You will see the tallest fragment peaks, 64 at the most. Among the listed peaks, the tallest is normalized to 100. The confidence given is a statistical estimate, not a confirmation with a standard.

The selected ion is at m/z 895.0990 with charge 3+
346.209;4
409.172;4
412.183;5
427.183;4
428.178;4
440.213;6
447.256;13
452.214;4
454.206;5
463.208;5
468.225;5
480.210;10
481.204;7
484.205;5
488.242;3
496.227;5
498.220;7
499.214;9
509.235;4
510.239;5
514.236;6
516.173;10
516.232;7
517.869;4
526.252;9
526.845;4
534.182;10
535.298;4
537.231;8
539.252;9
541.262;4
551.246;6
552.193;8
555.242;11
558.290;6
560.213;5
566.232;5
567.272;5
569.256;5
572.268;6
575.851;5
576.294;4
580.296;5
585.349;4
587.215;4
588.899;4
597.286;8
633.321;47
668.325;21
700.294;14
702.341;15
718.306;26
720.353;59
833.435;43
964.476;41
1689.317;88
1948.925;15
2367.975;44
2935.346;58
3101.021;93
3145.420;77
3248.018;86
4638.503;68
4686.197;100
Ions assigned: 346.209 = y4, 447.256 = y5, 498.220 = b5-H2O, 516.232 = b5, 558.290 = y6-H2O, 576.294 = y6, 597.286 = b6-H2O, 633.321 = y7, 668.325 = b7-H2O, 702.341 = y8-H2O, 720.353 = y8, 833.435 = y9, 964.476 = y10
ID: AEVTDVANAIYDGTDAIMLSGETAAGK, probable
Mods: none
Molecular formula: C113H183N29O44S
Precursor error: +2.1 ppm
Explained intensity: 23%
Bond coverage: 8 of 26
Protein: Pyruvate kinase (pyk, Q180P2)
Protein positions: 295-321
Protein's organism: Clostridioides difficile
Order not shown by the fragments: A1-D5, V6-I17, A24-K27

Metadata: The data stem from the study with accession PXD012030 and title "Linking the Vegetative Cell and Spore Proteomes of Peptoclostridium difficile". The biological material was derived from Clostridioides difficile 630. Sample conditions: strain: 630; method: 15N metabolic labelling; ZIC-HILIC fractionation; nanoLC FT-ICR MS/MS. Protease: trypsin.